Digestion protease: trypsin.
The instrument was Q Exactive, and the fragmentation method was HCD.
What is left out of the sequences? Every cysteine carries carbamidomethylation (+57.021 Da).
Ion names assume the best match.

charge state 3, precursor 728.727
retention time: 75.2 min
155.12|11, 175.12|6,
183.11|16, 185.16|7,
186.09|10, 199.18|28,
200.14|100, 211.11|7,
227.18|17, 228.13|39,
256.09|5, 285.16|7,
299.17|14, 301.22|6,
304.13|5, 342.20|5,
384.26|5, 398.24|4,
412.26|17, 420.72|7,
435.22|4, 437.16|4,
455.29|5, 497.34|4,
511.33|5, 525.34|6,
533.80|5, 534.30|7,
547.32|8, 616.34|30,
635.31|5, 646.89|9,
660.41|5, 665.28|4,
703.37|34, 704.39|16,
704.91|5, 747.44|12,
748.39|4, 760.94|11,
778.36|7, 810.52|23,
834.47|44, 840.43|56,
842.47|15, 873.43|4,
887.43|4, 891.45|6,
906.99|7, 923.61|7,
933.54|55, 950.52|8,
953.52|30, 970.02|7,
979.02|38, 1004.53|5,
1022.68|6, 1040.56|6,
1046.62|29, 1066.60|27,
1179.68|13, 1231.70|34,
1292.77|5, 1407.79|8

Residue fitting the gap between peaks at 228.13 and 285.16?
The step is 57.03; glycine (G) has residue mass 57.02 and matches it.

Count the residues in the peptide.
The peptide is 20 residues long.

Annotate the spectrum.
y1 at 175.12 | a2 at 200.14 | b2-NH3 at 211.11 | b2 at 228.13 | b3 at 285.16 | internal LDL at 342.20 | y8++ at 420.72 | internal GSEY at 437.16 | internal LDLL at 455.29 | y10++ at 533.80 | y6 at 616.34 | y12++ at 646.89 | y7 at 703.37 | y14++ at 760.94 | y8 at 840.43 | y15++ at 842.47 | y16++ at 906.99 | y17++ at 950.52 | y9 at 953.52 | y18-H2O++ at 970.02 | y18++ at 979.02 | y10 at 1066.60 | y11 at 1179.68 | y12 at 1292.77 | y13 at 1407.79

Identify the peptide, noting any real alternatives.
NLGSEYLDLLLIHSPGLSSR
Estimated confidence: 99%
Looks chimeric with: LIGQIVSSITASLR [z=2] - b2 at 227.18 | b4 at 412.26 | b5 at 525.34 | y5 at 547.32 | y6 at 660.41 | y7 at 747.44 | y8 at 834.47 | y9 at 933.54 | y10 at 1046.62 | y12 at 1231.70